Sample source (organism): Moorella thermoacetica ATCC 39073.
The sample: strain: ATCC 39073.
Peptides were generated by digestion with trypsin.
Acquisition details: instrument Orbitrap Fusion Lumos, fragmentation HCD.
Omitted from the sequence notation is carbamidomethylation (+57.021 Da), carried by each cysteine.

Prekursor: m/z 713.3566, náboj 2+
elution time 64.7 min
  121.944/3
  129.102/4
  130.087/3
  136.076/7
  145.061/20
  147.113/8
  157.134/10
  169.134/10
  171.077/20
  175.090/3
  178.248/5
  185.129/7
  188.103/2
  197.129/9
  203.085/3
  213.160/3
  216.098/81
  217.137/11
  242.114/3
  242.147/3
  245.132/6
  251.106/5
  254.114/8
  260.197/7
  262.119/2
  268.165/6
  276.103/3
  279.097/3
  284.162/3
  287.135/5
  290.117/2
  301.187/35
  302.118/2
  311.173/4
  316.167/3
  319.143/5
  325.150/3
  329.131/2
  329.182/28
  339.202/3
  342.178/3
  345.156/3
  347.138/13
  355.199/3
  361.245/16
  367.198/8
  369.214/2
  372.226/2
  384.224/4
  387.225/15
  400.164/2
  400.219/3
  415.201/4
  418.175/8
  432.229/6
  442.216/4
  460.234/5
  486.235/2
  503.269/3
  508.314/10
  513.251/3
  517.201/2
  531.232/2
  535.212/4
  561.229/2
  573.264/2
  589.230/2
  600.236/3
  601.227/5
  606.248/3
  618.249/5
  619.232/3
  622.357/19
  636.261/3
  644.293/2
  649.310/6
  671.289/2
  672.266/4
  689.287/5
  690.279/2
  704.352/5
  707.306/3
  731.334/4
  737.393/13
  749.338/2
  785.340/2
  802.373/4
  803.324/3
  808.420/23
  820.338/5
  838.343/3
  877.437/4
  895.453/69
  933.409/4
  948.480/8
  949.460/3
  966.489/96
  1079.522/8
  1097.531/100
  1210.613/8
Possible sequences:
* SGAIMASADNFTIK: 0.99
PTMs: none
Precursor error: +1.2 ppm
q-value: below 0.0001
Residues whose order the peaks leave open: S1-G2, A8-D9
Assignments: 129.102 y(1)-18 | 130.087 y(1)-17 | 145.061 b(2) | 147.113 y(1) | 157.134 internal-AI-28 | 175.090 internal-MA-28 | 185.129 internal-AI | 188.103 a(3) | 203.085 internal-MA | 216.098 b(3) | 217.137 internal-IM-28 | 245.132 internal-IM | 260.197 y(2) | 262.119 internal-NF | 290.117 internal-MAS | 301.187 a(4) | 311.173 b(4)-18 | 316.167 internal-AIM | 329.182 b(4) | 361.245 y(3) | 442.216 b(5)-18 | 508.314 y(4) | 513.251 b(6)-18 | 622.357 y(5) | 704.352 p-18^2 | 808.420 y(7) | 877.437 y(8)-18 | 895.453 y(8) | 948.480 y(9)-18 | 949.460 y(9)-17 | 966.489 y(9) | 1079.522 y(10)-18 | 1097.531 y(10) | 1210.613 y(11)